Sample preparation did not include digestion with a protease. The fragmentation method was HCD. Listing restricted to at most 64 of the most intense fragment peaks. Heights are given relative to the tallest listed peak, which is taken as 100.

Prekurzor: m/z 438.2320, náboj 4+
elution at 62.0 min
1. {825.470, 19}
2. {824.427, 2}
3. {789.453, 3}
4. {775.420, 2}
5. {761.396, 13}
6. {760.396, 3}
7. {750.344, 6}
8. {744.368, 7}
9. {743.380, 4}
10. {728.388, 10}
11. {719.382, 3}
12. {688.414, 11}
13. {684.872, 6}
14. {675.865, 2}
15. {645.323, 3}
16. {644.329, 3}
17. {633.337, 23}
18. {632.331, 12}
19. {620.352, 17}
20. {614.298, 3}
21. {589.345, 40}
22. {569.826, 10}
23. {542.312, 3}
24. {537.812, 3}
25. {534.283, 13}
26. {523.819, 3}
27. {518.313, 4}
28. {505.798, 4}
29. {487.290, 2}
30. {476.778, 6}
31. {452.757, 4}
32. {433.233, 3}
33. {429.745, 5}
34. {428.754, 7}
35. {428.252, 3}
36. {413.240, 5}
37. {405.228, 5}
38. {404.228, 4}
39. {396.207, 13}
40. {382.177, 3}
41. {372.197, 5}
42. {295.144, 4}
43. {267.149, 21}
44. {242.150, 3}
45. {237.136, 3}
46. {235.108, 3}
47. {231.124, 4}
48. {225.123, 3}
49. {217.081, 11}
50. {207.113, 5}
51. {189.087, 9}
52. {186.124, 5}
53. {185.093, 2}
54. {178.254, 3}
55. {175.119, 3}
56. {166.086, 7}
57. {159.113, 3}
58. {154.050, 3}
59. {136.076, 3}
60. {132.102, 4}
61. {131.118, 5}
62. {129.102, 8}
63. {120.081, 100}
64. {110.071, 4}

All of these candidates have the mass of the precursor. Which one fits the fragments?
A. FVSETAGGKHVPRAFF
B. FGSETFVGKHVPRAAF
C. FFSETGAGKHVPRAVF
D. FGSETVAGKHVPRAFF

Answer: C
Matched fragment ions of the b and y series: 2 for A, 1 for B, 13 for C and 2 for D.

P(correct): 99%
Peak annotations: 166.09 y1 | 589.35 y5 | 688.41 y6 | 825.47 y7 | 413.24 y7++ | 505.80 y9++ | 569.83 y11++ | 620.35 y12++ | 684.87 y13++ | 728.39 y14++ | 295.14 b2 | 382.18 b3 | 743.38 b14++ | 675.87 y13-H2O++ | 719.38 y14-H2O++ | 267.15 a2 | 186.12 internal-GK | 189.09 internal-SE-CO | 207.11 internal-FS-CO | 217.08 internal-SE | 235.11 internal-FS | 237.14 internal-HV | 110.07 imm(H) | 120.08 imm(F)